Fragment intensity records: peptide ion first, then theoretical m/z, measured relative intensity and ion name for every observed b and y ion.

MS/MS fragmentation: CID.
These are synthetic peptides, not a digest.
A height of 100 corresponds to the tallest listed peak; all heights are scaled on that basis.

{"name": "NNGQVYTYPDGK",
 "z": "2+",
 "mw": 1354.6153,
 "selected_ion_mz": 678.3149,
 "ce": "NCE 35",
 "ions": {"204.134": [7.2, "y2"], "229.093": [9.5, "b2"], "286.115": [3.5, "b3"], "319.161": [4.4, "y3"], "414.173": [14.2, "b4"], "416.214": [100.0, "y4"], "422.198": [0.4, "y7++"], "471.732": [0.3, "y8++"], "513.242": [26.7, "b5"], "535.761": [2.6, "y9++"], "564.272": [6.5, "y10++"], "579.277": [36.8, "y5"], "621.293": [8.1, "y11++"], "680.325": [0.1, "y6"], "777.353": [10.1, "b7"], "843.388": [84.4, "y7"], "940.416": [24.9, "b8"], "942.457": [47.0, "y8"], "1037.469": [1.4, "b9"], "1070.515": [9.5, "y9"], "1127.537": [28.8, "y10"], "1152.496": [5.6, "b10"], "1209.517": [1.2, "b11"], "1241.580": [0.1, "y11"]}}

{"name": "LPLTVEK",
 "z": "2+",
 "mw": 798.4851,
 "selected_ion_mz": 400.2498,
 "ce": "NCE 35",
 "ions": {"147.113": [1.2, "y1"], "211.144": [9.3, "b2"], "276.155": [0.4, "y2"], "295.181": [1.7, "y5++"], "324.228": [2.5, "b3"], "343.708": [100.0, "y6++"], "375.224": [1.6, "y3"], "425.276": [0.5, "b4"], "476.271": [6.8, "y4"], "524.344": [0.5, "b5"], "589.356": [34.0, "y5"], "653.387": [3.9, "b6"], "686.408": [38.2, "y6"]}}

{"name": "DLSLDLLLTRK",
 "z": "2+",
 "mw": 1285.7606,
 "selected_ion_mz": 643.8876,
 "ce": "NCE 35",
 "ions": {"229.118": [12.6, "b2"], "303.214": [6.5, "y2"], "316.150": [28.9, "b3"], "372.261": [4.2, "y6++"], "404.262": [25.1, "y3"], "429.234": [12.4, "b4"], "429.774": [12.4, "y7++"], "486.316": [21.0, "y8++"], "517.346": [60.4, "y4"], "529.832": [96.0, "y9++"], "544.261": [21.1, "b5"], "570.835": [4.9, "b10++"], "586.374": [100.0, "y10++"], "630.430": [52.0, "y5"], "657.345": [8.4, "b6"], "743.514": [79.4, "y6"], "770.429": [12.9, "b7"], "858.541": [63.0, "y7"], "883.513": [5.0, "b8"], "971.625": [17.8, "y8"], "984.561": [2.5, "b9"], "1058.657": [28.1, "y9"], "1140.662": [18.4, "b10"]}}

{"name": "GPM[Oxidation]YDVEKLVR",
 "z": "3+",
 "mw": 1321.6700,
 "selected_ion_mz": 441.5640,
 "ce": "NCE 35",
 "ions": {"155.081": [3.4, "b2"], "175.119": [2.4, "y1"], "194.139": [0.4, "y3++"], "258.187": [4.2, "y4++"], "274.187": [4.6, "y2"], "302.117": [2.5, "b3"], "322.708": [3.3, "y5++"], "372.242": [33.1, "y6++"], "387.271": [15.0, "y3"], "429.756": [14.8, "y7++"], "465.180": [1.2, "b4"], "468.710": [0.3, "b8++"], "511.287": [48.7, "y8++"], "515.366": [9.6, "y4"], "525.252": [1.1, "b9++"], "574.786": [0.8, "b10++"], "580.207": [12.5, "b5"], "584.805": [100.0, "y9++"], "633.332": [1.6, "y10++"], "644.409": [3.5, "y5"], "679.276": [2.7, "b6"], "743.477": [1.4, "y6"], "808.318": [1.9, "b7"], "858.504": [1.1, "y7"], "936.413": [0.3, "b8"], "1021.568": [0.1, "y8"], "1049.497": [0.1, "b9"]}}

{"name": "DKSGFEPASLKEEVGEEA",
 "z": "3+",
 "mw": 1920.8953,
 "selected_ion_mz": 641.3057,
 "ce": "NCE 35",
 "ions": {"219.098": [4.1, "y2"], "244.129": [0.6, "b2"], "268.129": [0.5, "b5++"], "331.161": [0.8, "b3"], "348.140": [2.1, "y3"], "381.177": [4.8, "b7++"], "388.183": [0.8, "b4"], "405.162": [8.1, "y4"], "416.695": [2.6, "b8++"], "460.211": [3.8, "b9++"], "502.251": [2.6, "y9++"], "504.230": [7.5, "y5"], "516.753": [7.5, "b10++"], "535.251": [4.1, "b5"], "545.767": [4.6, "y10++"], "580.801": [7.2, "b11++"], "581.285": [6.7, "y11++"], "629.812": [37.2, "y12++"], "633.273": [10.9, "y6"], "664.294": [5.0, "b6"], "694.333": [9.3, "y13++"], "709.844": [23.7, "b13++"], "759.378": [100.0, "b14++"], "761.346": [3.7, "b7"], "762.315": [7.8, "y7"], "787.888": [11.6, "b15++"], "832.384": [2.9, "b8"], "839.894": [2.6, "y16++"], "852.410": [98.1, "b16++"], "890.410": [4.5, "y8"], "916.931": [45.7, "b17++"], "919.416": [1.4, "b9"], "1003.494": [1.9, "y9"], "1032.500": [2.0, "b10"], "1090.526": [1.5, "y10"], "1161.563": [0.4, "y11"], "1258.616": [0.2, "y12"]}}

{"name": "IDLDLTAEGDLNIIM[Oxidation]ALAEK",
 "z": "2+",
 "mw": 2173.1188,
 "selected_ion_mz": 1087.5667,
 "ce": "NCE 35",
 "ions": {"342.202": [0.8, "b3"], "347.193": [9.2, "y3"], "457.229": [10.0, "b4"], "460.277": [5.0, "y4"], "531.314": [8.3, "y5"], "566.326": [0.9, "y10++"], "570.313": [6.2, "b5"], "623.839": [1.7, "y11++"], "652.350": [0.7, "y12++"], "671.361": [4.7, "b6"], "678.349": [18.1, "y6"], "716.871": [1.4, "y13++"], "742.398": [10.8, "b7"], "752.390": [1.7, "y14++"], "791.433": [35.8, "y7"], "802.914": [3.4, "y15++"], "859.456": [7.3, "y16++"], "871.441": [24.0, "b8"], "904.517": [16.0, "y8"], "928.462": [10.0, "b9"], "973.511": [8.1, "y18++"], "1018.560": [53.5, "y9"], "1031.025": [0.3, "y19++"], "1043.489": [23.3, "b10"], "1131.644": [25.7, "y10"], "1156.573": [18.0, "b11"], "1246.671": [23.8, "y11"], "1270.616": [8.1, "b12"], "1303.693": [100.0, "y12"], "1383.700": [22.1, "b13"], "1432.735": [55.2, "y13"], "1496.784": [10.5, "b14"], "1503.772": [46.7, "y14"], "1604.820": [34.8, "y15"], "1643.820": [5.1, "b15"], "1714.857": [5.5, "b16"], "1717.904": [4.7, "y16"], "1827.941": [15.6, "b17"], "1898.978": [5.8, "b18"]}}

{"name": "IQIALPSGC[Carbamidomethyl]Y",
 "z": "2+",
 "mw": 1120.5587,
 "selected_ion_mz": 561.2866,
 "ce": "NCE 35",
 "ions": {"182.081": [7.9, "y1"], "242.150": [1.3, "b2"], "342.112": [0.8, "y2"], "355.234": [2.4, "b3"], "399.133": [0.8, "y3"], "426.271": [6.7, "b4"], "486.165": [2.0, "y4"], "539.355": [100.0, "b5"], "583.218": [93.5, "y5"], "636.408": [1.3, "b6"], "696.302": [7.5, "y6"], "723.440": [0.9, "b7"], "767.339": [3.3, "y7"], "780.461": [0.7, "b8"], "880.423": [0.7, "y8"], "940.492": [11.1, "b9"], "1008.482": [0.6, "y9"]}}

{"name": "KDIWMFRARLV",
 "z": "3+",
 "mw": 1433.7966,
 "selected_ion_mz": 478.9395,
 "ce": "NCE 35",
 "ions": {"179.110": [0.1, "b3++"], "194.139": [0.2, "y3++"], "231.170": [0.3, "y2"], "244.129": [0.6, "b2"], "272.150": [0.2, "b4++"], "307.708": [0.1, "y5++"], "357.213": [0.6, "b3"], "381.243": [0.7, "y6++"], "387.271": [0.7, "y3"], "411.204": [1.4, "b6++"], "446.763": [7.2, "y7++"], "458.309": [2.0, "y4"], "489.255": [0.2, "b7++"], "524.773": [0.1, "b8++"], "539.803": [8.0, "y8++"], "543.293": [0.4, "b4"], "596.345": [34.0, "y9++"], "614.410": [0.4, "y5"], "653.858": [100.0, "y10++"], "659.366": [7.3, "b10++"], "674.333": [0.5, "b5"], "761.478": [0.1, "y6"], "821.401": [0.1, "b6"], "892.519": [0.1, "y7"], "1191.682": [0.1, "y9"]}}

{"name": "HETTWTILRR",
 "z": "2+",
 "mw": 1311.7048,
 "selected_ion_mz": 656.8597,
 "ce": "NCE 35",
 "ions": {"267.109": [30.5, "b2"], "328.145": [2.7, "b5++"], "331.220": [3.9, "y2"], "368.156": [4.7, "b3"], "435.211": [2.5, "b7++"], "444.304": [5.6, "y3"], "469.204": [4.8, "b4"], "473.285": [3.3, "y7++"], "523.809": [100.0, "y8++"], "557.388": [9.6, "y4"], "569.804": [12.1, "b9++"], "588.330": [21.6, "y9++"], "658.436": [0.3, "y5"], "756.331": [4.9, "b6"], "844.515": [5.8, "y6"], "869.415": [4.2, "b7"], "945.563": [4.9, "y7"], "982.499": [5.8, "b8"], "1046.611": [12.9, "y8"], "1138.600": [58.8, "b9"], "1175.653": [3.5, "y9"]}}